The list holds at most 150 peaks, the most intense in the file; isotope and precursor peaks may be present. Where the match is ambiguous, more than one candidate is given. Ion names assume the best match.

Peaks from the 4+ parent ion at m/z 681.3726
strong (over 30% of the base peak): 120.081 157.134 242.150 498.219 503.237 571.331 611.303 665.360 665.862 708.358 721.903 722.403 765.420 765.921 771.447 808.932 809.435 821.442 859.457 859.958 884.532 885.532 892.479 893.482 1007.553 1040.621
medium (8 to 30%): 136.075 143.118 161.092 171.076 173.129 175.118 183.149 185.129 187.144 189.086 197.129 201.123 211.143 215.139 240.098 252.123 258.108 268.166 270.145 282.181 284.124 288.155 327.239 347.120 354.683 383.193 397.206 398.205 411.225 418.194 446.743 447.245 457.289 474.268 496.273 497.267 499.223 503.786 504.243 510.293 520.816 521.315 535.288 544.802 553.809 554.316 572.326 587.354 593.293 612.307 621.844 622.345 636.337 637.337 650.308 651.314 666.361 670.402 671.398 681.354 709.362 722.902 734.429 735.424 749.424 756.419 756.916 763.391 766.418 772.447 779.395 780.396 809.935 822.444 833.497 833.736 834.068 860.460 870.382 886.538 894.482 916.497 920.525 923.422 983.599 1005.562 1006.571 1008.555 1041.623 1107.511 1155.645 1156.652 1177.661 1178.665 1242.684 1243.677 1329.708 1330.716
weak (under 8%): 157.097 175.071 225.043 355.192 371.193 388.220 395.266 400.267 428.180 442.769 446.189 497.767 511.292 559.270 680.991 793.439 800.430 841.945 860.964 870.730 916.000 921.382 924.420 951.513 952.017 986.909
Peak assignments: 157.097 is GV internal | 157.134 is LA-CO internal | 161.092 is TS-CO internal | 171.076 is TS-H2O internal | 173.129 is SL-CO internal | 175.071 is SS internal | 183.149 is a2 | 185.129 is LA internal | 187.144 is IT-CO internal | 189.086 is TS internal | 197.129 is IT-H2O internal | 201.123 is SL internal | 211.143 is b2 | 215.139 is IT internal | 270.145 is SSL-H2O internal | 282.181 is b3 | 284.124 is PAD internal | 288.155 is SSL internal | 347.120 is SSDG internal | 383.193 is PADV internal | 395.266 is PLAI internal | 397.206 is b4 | 398.205 is b4 M+1 | 400.267 is y3 | 442.769 is y8²⁺ | 457.289 is y4 | 496.273 is b5 | 498.219 is PADVD internal | 499.223 is PADVD internal M+1 | 520.816 is y10²⁺ | 521.315 is y10²⁺ M+1 | 571.331 is y5 | 593.293 is b6-H2O | 611.303 is b6 | 612.307 is b6 M+1 | 621.844 is y12²⁺ | 622.345 is y12²⁺ M+1 | 665.360 is y13²⁺ | 665.862 is y13²⁺ M+1 | 666.361 is y13²⁺ M+2 | 670.402 is y6 | 708.358 is b7 | 709.362 is b7 M+1 | 721.903 is y14²⁺ | 722.403 is y14²⁺ M+1 | 722.902 is y14²⁺ M+2 | 756.419 is y15-H2O²⁺ | 756.916 is y15-H2O²⁺ M+1 | 765.420 is y15²⁺ | 765.921 is y15²⁺ M+1 | 766.418 is y15²⁺ M+2 | 771.447 is y7 | 772.447 is y7 M+1 | 800.430 is y16-NH3²⁺ | 808.932 is y16²⁺ | 809.435 is y16²⁺ M+1 | 809.935 is y16²⁺ M+2 | 821.442 is b8 | 822.444 is b8 M+1 | 859.457 is y17²⁺ | 859.958 is y17²⁺ M+1 | 860.460 is y17²⁺ M+2 | 860.964 is y17²⁺ M+3 | 884.532 is y8 | 885.532 is y8 M+1 | 886.538 is y8 M+2 | 892.479 is b9 | 893.482 is b9 M+1 | 894.482 is b9 M+2 | 916.000 is y18²⁺ | 916.497 is y18²⁺ M+1 | 951.513 is y19²⁺ | 952.017 is y19²⁺ M+1 | 983.599 is y9 | 1005.562 is b10 | 1006.571 is b10 M+1 | 1040.621 is y10 | 1041.623 is y10 M+1 | 1155.645 is y11 | 1156.652 is y11 M+1 | 1242.684 is y12 | 1243.677 is y12 M+1 | 1329.708 is y13 | 1330.716 is y13 M+1
Leading candidate: IPADVDPLAITSSLSSDGVLTVNGPRK (very likely) or PIADVDPLAITSSLSSDGVLTVNGPRK (long shot)
Modifications: none
Formula: C118H200N32O41
Cleavages seen: 23 of 26
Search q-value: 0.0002
Neutral mass: 2721.461 Da
Residues whose order the peaks leave open: I1-P2, P25-K27
Another precursor seems to contribute: EAPFNNFNPSC[Carbamidomethyl]LFPAC[Carbamidomethyl]R [z=3] - 175.118 is y1 | 503.237 is y4 | 650.308 is y5 | 763.391 is y6 | 923.422 is y7 | 1107.511 is y9

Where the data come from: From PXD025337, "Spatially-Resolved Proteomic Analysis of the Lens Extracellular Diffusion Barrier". The sample material stems from Bos taurus. The study characterises proteins that may form the extracellular diffusion barrier in the bovine lens. Three regions of the lens cortex, defined by dye penetration, were isolated by laser capture microdissection. Soluble and insoluble protein fractions from each region were compared by quantitative proteomics. The sample: material: lens cortex (laser capture microdissected). Digest: trypsin. Precursors were fragmented using HCD; instrument: Q Exactive Plus.